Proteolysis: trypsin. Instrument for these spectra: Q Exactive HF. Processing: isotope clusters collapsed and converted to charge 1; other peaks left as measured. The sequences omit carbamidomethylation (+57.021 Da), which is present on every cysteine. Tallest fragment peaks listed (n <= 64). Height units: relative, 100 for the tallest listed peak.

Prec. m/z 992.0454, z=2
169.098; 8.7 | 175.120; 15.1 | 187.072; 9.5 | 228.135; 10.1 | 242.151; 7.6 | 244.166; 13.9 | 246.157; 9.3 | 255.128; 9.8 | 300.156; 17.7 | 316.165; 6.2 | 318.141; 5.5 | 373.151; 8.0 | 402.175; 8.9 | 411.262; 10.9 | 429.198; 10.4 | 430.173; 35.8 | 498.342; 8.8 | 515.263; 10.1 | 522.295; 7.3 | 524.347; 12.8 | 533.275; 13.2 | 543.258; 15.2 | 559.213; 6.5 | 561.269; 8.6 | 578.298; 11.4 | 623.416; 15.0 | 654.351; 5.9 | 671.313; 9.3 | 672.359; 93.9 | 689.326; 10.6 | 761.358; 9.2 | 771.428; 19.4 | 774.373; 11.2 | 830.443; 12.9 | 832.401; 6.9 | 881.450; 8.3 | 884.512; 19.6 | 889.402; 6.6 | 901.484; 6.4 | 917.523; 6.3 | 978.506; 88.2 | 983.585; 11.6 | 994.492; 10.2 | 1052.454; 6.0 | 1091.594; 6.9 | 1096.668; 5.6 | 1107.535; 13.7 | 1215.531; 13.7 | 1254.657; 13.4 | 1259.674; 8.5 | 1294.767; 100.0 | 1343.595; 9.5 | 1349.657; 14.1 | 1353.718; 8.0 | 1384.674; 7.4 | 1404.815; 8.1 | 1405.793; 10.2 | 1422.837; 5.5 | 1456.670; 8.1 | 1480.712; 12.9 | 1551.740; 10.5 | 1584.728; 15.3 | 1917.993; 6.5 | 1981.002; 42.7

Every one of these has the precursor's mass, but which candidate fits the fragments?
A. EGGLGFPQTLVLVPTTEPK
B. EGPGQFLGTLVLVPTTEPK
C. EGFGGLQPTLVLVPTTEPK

Option C, EGFGGLQPTLVLVPTTEPK. The counts of b and y ions that match are 9 for A, 7 for B and 11 for C.

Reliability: 99%
Peak labels: 187.072: b2, 228.135: internal GGL, 242.151: internal LQ, 244.166: y2, 300.156: internal PTT, 373.151: b4-H2O, 411.262: internal PTLV, 429.198: internal PTTE, 430.173: b5-H2O, 524.347: internal PTLVL, 533.275: a6, 543.258: b6-H2O, 561.269: b6, 623.416: internal PTLVLV, 654.351: y6-H2O, 671.313: b7-H2O, 672.359: y6, 689.326: b7, 771.428: y7, 884.512: y8, 983.585: y9, 1096.668: y10, 1294.767: y12, 1404.815: y13-H2O, 1405.793: y13-NH3, 1422.837: y13